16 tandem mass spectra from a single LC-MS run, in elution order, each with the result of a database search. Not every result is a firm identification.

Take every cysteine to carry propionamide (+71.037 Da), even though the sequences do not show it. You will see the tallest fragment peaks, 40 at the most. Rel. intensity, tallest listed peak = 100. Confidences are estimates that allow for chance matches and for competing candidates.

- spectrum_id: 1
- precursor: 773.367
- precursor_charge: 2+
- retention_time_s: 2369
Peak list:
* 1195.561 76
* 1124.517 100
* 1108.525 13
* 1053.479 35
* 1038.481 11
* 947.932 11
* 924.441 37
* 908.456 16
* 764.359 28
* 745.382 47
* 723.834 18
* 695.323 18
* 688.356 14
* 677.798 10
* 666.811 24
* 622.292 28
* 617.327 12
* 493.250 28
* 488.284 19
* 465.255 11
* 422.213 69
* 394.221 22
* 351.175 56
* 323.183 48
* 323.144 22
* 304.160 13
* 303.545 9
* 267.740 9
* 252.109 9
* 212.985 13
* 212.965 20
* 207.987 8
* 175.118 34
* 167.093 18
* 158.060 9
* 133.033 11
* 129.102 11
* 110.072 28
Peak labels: no ion series assigned
Interpretation: no reliable match
Observed mass: 1544.719 Da

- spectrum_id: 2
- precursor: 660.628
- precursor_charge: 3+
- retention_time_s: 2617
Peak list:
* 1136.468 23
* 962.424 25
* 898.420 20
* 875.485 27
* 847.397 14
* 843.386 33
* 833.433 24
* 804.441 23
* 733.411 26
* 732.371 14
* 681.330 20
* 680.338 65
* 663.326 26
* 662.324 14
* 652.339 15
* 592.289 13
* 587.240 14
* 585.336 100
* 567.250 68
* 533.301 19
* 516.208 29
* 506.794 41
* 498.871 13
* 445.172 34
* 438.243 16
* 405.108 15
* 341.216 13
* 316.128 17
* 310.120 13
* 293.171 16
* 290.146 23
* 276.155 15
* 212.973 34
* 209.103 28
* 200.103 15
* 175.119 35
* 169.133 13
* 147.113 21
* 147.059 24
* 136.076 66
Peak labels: 175.119 y1 +R | 290.146 y2 +D | 585.336 y5 +PVV | 293.171 y5++ | 732.371 y6 +M(ox) | 847.397 y7 +D | 962.424 y8 +D | 1136.468 y9 +C | 209.103 b2 +HA | 567.250 b6 | 680.338 b7 +I | 898.420 y8-CH4SO | 662.324 b7-H2O | 652.339 a7 | 405.108 internal-CDD | 136.076 imm. Y | 663.326 b7-H2O isotope
Interpretation: HATGEAIYCDDM(ox)PVVDR isolated at M+1
Certainty: 99%
Species: Bos taurus; Observed mass: 1978.862 Da (M+1 peak); Order taken from the database: H1-A2, T3-A6, P13-V15

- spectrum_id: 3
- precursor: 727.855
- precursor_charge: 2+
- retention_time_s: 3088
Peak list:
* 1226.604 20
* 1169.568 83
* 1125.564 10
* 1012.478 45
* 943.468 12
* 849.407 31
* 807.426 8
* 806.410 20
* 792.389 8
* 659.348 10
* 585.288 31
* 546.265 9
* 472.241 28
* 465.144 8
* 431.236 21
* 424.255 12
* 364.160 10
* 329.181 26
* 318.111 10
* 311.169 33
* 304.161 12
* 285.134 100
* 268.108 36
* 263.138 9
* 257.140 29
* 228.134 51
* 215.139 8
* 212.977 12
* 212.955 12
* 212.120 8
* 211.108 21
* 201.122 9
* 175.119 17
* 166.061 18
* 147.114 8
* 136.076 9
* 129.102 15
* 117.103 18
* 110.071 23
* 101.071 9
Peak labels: 175.119 y1 +R | 431.236 y4 +AQG | 546.265 y5 +D | 659.348 y6 +L | 806.410 y7 +F | 943.468 y8 +H | 472.241 y8++ | 1169.568 y10 +PE | 585.288 y10++ | 285.134 b2 +FH | 257.140 a2 | 364.160 internal-HPE | 101.071 imm. Q | 110.071 imm. H
Interpretation: FHPEHFLDAQGR isolated at M+1
Certainty: 99%
Observed mass: 1453.695 Da (M+1 peak); Order taken from the database: F1-H2, P3-E4, A9-G11

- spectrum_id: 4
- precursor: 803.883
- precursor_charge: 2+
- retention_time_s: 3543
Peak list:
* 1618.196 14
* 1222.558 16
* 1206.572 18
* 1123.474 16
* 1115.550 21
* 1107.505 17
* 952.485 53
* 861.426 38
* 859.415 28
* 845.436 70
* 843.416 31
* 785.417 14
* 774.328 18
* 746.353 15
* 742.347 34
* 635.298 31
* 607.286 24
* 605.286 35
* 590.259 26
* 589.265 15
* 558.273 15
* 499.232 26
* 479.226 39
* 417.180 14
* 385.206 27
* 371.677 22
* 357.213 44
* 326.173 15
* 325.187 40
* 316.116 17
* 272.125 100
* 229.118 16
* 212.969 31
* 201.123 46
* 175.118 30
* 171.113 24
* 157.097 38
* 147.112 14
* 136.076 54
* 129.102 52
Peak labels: 147.112 y1 +K | 635.298 y7 | 861.426 y9 +P(ox)L | 1123.474 y11 +M(ox)D | 1222.558 y12 +V | 157.097 b2 +GV | 272.125 b3 +D | 385.206 b4 +I | 201.123 y2-NH3 | 843.416 y9-H2O | 129.102 a2 | 357.213 a4
Interpretation: GVDIVM(ox)DP(ox)LGGSDTAK
Certainty: 40%
Observed mass: 1605.751 Da

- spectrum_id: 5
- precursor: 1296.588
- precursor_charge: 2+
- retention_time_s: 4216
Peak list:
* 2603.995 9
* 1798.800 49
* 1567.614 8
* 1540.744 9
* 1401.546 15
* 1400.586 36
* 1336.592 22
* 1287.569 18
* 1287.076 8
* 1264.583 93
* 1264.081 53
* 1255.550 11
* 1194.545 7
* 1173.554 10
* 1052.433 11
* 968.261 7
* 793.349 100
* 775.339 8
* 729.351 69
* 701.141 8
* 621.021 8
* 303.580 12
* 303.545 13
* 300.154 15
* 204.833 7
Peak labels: 793.349 y7 | 1052.433 y10 +GSD | 1400.586 y13 +PNH | 300.154 b3 +GEL | 1798.800 b17 | 729.351 y7-CH4SO | 775.339 y7-H2O | 1336.592 y13-CH4SO | 1194.545 y22-NH3++ | 1173.554 b11-H2O | 1264.081 precursor-CH4SO++ | 1287.076 precursor-H2O++ | 1287.569 precursor-NH3++ | 1264.583 precursor-CH4SO++ isotope
Interpretation: GELLGCFGLTEPNHGSDPSGM(ox)ETR isolated at M+1
Certainty: 55%
Observed mass: 2591.161 Da (M+1 peak)

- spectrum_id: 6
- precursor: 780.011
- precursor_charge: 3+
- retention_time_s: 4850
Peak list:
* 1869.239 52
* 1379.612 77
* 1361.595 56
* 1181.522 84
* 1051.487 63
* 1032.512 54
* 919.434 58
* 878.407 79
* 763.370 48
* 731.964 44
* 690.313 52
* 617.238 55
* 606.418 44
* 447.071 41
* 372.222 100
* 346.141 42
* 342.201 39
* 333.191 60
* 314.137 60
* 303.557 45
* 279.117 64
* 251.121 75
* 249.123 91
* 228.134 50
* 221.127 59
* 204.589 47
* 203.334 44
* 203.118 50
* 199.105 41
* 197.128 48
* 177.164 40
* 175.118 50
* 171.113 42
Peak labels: 333.191 y2 +WK | 763.370 y6 | 878.407 y7 +D | 1181.522 y10 +DTS | 1379.612 y12 +PT | 690.313 y12++ | 279.117 b2 +FM | 1361.595 y12-H2O | 251.121 a2 | 314.137 internal-PTD | 617.238 internal-PTDTSD
Interpretation: FMVQSM(ox)FAPTDTSDMEAVWK isolated at M+1
Certainty: 80%
Competing matches: FMVQ(deam)SM(ox)FAPTDTSDMEAVWK (prob. 5%)
A deamidated peptide is hard to tell from a heavier isotope of the unmodified one.
Observed mass: 2337.011 Da (M+1 peak)

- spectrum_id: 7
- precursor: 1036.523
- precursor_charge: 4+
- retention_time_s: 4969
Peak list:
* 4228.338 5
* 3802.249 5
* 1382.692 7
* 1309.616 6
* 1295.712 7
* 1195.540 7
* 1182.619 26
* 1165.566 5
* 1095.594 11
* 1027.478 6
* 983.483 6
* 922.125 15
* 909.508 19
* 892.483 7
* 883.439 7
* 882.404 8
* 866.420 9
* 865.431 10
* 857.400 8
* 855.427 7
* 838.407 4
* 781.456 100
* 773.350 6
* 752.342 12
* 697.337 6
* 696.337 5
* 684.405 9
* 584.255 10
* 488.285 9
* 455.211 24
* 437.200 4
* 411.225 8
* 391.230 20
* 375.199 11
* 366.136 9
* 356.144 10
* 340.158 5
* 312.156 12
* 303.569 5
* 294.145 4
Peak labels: 375.199 y3 +AER | 488.285 y4 +L | 684.405 y6 +PV | 781.456 y7 +P | 391.230 y7++ | 909.508 y8 +Q | 1095.594 y9 +W | 1182.619 y10 +S | 1295.712 y11 +L | 883.439 b8 | 1382.692 b13 | 892.483 y8-NH3 | 312.156 b3-H2O | 411.225 b4-H2O | 865.431 b8-H2O | 356.144 internal-PEE | 455.211 internal-VPEE
Interpretation: EISVPEEVPTGFPQNLQSEGTTSTSTQLSWQPPVLAER isolated at M+3
Certainty: 80%
Observed mass: 4142.063 Da (M+3 peak)

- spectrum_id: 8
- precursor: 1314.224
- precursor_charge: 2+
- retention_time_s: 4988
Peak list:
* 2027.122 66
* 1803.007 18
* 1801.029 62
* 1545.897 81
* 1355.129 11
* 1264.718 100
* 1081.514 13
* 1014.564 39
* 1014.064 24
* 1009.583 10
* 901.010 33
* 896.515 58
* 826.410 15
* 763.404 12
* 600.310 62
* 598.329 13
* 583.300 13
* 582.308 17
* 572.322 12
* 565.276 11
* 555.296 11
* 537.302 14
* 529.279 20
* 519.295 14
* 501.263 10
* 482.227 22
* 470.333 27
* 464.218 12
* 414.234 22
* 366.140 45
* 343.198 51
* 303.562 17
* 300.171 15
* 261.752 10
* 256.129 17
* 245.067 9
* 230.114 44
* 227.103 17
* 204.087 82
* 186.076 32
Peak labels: 470.333 y4 | 896.515 y8 | 1264.718 y12 | 1545.897 y15 +PAL | 1801.029 y18 +PGT | 901.010 y18++ | 2027.122 y20 +PE | 1014.064 y20++ | 230.114 b2 +TQ | 343.198 b3 +L | 529.279 b4 +W | 600.310 b5 +A | 826.410 b7 +PE | 1081.514 b10 +PGT | 582.308 b5-H2O | 572.322 a5 | 227.103 internal-PE | 256.129 internal-PGT | 300.171 internal-LW | 482.227 internal-PEPGT | 537.302 internal-PGTPAL | 1014.564 y20++ isotope
Interpretation: TQLWAPEPGTPALPASLPSQNPILK isolated at M+1
Certainty: 90%
Species: Bos taurus; Observed mass: 2626.433 Da (M+1 peak); Order taken from the database: T1-Q2, P6-E7, P8-T10, P11-L13, P14-L17, P18-N21, P22-K25

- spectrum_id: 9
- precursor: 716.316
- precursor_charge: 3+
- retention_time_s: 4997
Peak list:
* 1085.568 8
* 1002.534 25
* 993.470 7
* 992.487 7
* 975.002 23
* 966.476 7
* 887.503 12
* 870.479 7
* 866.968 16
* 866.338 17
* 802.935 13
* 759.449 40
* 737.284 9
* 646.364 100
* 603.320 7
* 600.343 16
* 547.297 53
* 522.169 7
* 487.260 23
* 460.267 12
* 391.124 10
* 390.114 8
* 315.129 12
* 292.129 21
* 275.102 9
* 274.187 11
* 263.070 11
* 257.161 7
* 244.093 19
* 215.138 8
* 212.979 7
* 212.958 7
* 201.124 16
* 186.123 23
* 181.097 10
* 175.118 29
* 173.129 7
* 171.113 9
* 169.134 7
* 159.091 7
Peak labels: 175.118 y1 +R | 274.187 y2 +V | 460.267 y3 +W | 547.297 y4 +S | 646.364 y5 +V | 759.449 y6 +I | 887.503 y7 +Q | 1002.534 y8 +D | 292.129 b2 +YQ | 737.284 b6 | 866.338 b7 +E | 257.161 y2-NH3 | 870.479 y7-NH3 | 1085.568 y9-CH4SO | 275.102 b2-NH3 | 244.093 internal-NE | 263.070 internal-M(ox)D | 315.129 internal-NEA | 522.169 internal-MM(ox)DQ | 159.091 imm. W
Interpretation: YQNEAMEMM(ox)DQIVSWVR isolated at M+1
Certainty: 50%
Competing matches: YQNEAMEM(ox)MDQIVSWVR isolated at M+1 (prob. 45%)
Localization is not certain.
Species: Bos taurus; Observed mass: 2145.926 Da (M+1 peak)

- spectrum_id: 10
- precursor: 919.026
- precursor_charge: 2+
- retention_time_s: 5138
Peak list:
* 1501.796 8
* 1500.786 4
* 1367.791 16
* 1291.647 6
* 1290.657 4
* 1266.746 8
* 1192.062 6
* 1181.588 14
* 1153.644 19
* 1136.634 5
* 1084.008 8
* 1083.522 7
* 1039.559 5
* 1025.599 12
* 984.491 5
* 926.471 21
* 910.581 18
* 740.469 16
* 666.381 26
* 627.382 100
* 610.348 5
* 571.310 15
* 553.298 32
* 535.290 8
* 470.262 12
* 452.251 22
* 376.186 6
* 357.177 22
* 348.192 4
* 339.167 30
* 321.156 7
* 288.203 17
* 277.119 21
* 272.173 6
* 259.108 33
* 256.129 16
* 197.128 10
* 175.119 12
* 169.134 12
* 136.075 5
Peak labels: 175.119 y1 +R | 288.203 y2 +I | 627.382 y5 +PLE | 740.469 y6 +I | 910.581 y8 +GL | 1025.599 y9 +D | 1153.644 y10 +Q | 1266.746 y11 +L | 1367.791 y12 +T | 256.129 b2 +(fo)-VQ | 357.177 b3 +T | 470.262 b4 +L | 571.310 b5 +T | 984.491 b9 | 610.348 y5-NH3 | 1136.634 y10-NH3 | 339.167 b3-H2O | 452.251 b4-H2O | 553.298 b5-H2O | 666.381 b6-H2O
Interpretation: (fo)-VQTLTLQDGLIPLEIR
Certainty: 90%
Species: Bos taurus; Observed mass: 1836.037 Da; Order taken from the database: V1-Q2, P12-E14

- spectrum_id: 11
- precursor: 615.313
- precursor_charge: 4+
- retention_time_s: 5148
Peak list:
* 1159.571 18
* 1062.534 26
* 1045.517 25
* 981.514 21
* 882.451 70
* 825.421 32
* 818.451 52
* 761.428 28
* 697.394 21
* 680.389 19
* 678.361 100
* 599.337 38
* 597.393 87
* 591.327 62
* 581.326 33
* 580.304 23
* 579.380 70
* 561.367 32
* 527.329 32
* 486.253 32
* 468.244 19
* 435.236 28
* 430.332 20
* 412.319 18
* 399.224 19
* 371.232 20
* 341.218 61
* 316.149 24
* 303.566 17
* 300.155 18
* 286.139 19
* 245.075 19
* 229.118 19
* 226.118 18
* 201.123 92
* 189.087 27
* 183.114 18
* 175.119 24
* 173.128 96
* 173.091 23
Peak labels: 175.119 y1 +R | 435.236 y3 +M(ox)L | 591.327 y5 +GV | 678.361 y6 +S | 825.421 y7 +F | 882.451 y8 +G | 1045.517 y9 +Y | 1159.571 y10 +N | 201.123 b2 +TV | 316.149 b3 +D | 486.253 b5 +IG | 599.337 b6 +I | 527.329 y5-CH4SO | 761.428 y7-CH4SO | 818.451 y8-CH4SO | 1062.534 y20-H2O++ | 183.114 b2-H2O | 468.244 b5-H2O | 581.326 b6-H2O | 680.389 b7-H2O | 981.514 b10-H2O | 173.128 a2 | 173.091 internal-TA | 229.118 internal-DI | 245.075 internal-ED | 286.139 internal-DIG | 300.155 internal-DAL | 399.224 internal-DIGI
Interpretation: TVDIGIVTAEDALNYGFSGVM(ox)LR isolated at M+1
Certainty: 95%
Species: Bos taurus; Observed mass: 2457.223 Da (M+1 peak); Order taken from the database: T1-V2, I4-G5, V7-L13, G19-V20, M21-L22

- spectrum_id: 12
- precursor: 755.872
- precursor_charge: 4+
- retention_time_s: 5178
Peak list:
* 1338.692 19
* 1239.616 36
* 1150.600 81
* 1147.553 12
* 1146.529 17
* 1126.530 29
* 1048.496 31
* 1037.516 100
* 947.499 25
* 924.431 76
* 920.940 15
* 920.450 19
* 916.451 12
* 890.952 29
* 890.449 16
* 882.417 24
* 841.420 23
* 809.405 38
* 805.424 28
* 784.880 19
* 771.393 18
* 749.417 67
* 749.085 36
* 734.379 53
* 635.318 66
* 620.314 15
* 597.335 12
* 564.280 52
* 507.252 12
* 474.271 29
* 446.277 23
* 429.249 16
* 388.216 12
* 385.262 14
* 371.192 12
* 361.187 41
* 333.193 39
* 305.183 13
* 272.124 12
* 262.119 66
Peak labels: 305.183 y3 +ASK | 507.252 y5 +AM | 564.280 y6 +G | 635.318 y7 +A | 734.379 y8 +V | 805.424 y9 +A | 1048.496 y11 +DQ | 882.417 b9 | 1126.530 b11 +PF | 1239.616 b12 +I | 620.314 b12++ | 1338.692 b13 +V | 916.451 y10-NH3 | 429.249 internal-APFI
Interpretation: VSMELGGHAPFIVFDSANVDQAVAGAMASK isolated at M+1
Certainty: 85%
Species: Bos taurus; Observed mass: 3019.459 Da (M+1 peak); Order taken from the database: V1-A9, P10-F11, F14-V19, D20-Q21, A26-M27, A28-K30

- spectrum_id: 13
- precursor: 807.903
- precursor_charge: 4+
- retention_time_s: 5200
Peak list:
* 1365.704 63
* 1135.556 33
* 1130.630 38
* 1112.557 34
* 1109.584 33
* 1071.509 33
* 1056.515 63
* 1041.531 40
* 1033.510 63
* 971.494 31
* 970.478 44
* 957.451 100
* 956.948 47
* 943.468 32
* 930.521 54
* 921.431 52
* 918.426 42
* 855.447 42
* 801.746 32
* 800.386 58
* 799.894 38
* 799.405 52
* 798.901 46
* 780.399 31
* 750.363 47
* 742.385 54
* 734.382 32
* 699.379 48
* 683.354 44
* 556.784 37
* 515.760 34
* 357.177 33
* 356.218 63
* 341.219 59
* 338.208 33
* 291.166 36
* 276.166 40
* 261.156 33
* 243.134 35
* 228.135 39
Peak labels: 291.166 y3 +GSK | 1056.515 y9 | 750.363 y13++ | 799.894 y14++ +V | 921.431 y16++ +NE | 956.948 y17++ +A | 957.451 y17++ isotope
Interpretation: LGIPMSVLM(ox)GANIANEVADEKFCETTIGSK isolated at M+3
Certainty: 35%
Competing matches: LGIPM(ox)SVLMGANIANEVADEKFCETTIGSK isolated at M+3 (prob. 25%)
Localization is not certain.
Observed mass: 3227.583 Da (M+3 peak)

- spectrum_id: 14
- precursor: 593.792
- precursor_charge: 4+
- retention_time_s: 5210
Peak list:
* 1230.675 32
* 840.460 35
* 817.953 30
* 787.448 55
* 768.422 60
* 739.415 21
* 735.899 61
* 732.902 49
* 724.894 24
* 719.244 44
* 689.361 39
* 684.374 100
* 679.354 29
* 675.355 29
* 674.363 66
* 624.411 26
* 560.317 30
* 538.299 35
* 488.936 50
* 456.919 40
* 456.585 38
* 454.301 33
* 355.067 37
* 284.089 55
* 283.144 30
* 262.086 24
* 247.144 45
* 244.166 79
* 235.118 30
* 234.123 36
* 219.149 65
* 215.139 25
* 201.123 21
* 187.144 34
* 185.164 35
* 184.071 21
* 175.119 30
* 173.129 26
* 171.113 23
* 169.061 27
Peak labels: 560.317 y4 | 674.363 y5 +N | 787.448 y6 +I | 1230.675 y11 | 684.374 y12++ +H | 456.585 y12+++ | 732.902 y13++ +P | 488.936 y13+++ | 768.422 y14++ +A | 817.953 y15++ +V | 169.061 b2-H2O | 284.089 b3-H2O | 719.244 b6-H2O | 171.113 internal-VA | 173.129 internal-SI-CO | 201.123 internal-SI | 219.149 internal-FV-CO | 235.118 internal-PH | 247.144 internal-FV | 456.919 y12+++ isotope
Interpretation: EGDCNFVAPHGVSSIINHYLK isolated at M+1
Certainty: 90%
Species: Bos taurus; Observed mass: 2371.139 Da (M+1 peak); Order taken from the database: E1-F6, G11-I15, H18-K21

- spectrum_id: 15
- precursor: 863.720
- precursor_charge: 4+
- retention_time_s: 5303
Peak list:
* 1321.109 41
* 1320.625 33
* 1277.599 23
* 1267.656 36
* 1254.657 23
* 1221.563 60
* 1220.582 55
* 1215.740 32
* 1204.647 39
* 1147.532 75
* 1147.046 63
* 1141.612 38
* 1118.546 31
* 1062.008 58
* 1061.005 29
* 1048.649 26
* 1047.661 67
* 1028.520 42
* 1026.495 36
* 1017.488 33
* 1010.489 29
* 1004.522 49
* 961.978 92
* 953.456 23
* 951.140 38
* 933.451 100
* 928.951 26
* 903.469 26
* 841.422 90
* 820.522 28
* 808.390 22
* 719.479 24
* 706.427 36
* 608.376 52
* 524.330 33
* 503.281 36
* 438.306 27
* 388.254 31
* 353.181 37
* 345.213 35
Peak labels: 388.254 y3 +LQK | 503.281 y4 +D | 1267.656 y12 | 841.422 y16++ | 933.451 y18++ +PS | 961.978 y19++ +G | 1026.495 y20++ +E | 1062.008 y21++ +A | 1118.546 y22++ +I | 438.306 b4 | 719.479 b7 +PAL | 820.522 b8 +T | 1047.661 b10 +IN | 524.330 b10++ | 1215.740 b12 +PA | 608.376 b12++ | 953.456 y19-NH3++ | 1017.488 y20-H2O++
Interpretation: KPVLPALTINPAIAEGPSPTSEGASEAHLVDLQK isolated at M+1
Certainty: 90%
Species: Bos taurus; Observed mass: 3450.851 Da (M+1 peak); Order taken from the database: K1-L4, P5-L7, I9-N10, P11-A12, P17-S18, P19-E22, G23-V30, L32-K34

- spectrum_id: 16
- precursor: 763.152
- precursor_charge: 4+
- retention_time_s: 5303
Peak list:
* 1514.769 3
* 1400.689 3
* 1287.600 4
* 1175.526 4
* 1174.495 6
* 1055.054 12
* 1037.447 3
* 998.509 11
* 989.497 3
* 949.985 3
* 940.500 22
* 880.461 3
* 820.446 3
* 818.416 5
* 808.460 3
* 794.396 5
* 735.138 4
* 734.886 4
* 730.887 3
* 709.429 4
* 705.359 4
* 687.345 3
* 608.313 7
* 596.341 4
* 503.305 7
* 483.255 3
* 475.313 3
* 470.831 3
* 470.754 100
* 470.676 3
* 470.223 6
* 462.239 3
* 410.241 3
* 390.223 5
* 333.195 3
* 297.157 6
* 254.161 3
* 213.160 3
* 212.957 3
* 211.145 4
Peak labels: 333.195 y2 +WK | 687.345 y5 +PEQ | 940.500 y7 +PR | 470.754 y7++ | 705.359 y12++ | 818.416 y21+++ | 880.461 y23+++ +SV | 211.145 b2 +IP | 410.241 b4 +AQ | 596.341 b6 +SV | 709.429 b7 +I | 820.446 b15++ | 1055.054 b20++ | 462.239 y7-NH3++ | 213.160 internal-VI | 254.161 internal-PR | 297.157 internal-PAQ | 470.223 internal-PTGVD | 483.255 internal-PAQSV | 608.313 internal-PRPEQ | 794.396 internal-PRPEQW
Interpretation: IPAQSVILLHACAHNPTGVDPRPEQWK isolated at M+1
Certainty: 90%
Species: Bos taurus; Observed mass: 3048.579 Da (M+1 peak); Order taken from the database: I1-P2, A3-Q4, S5-V6, L8-N15, P16-D20, P21-R22, P23-Q25, W26-K27

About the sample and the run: Origin (species): Bos taurus. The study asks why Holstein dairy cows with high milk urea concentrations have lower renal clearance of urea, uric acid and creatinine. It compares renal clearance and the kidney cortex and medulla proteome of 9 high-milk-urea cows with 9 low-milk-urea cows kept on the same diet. Experimental condition: strain: German Holstein; material: kidney cortex and medulla; medium: total mixed ration, 15% crude protein. The enzyme used for digestion was trypsin. Acquisition was done on Q Exactive HF.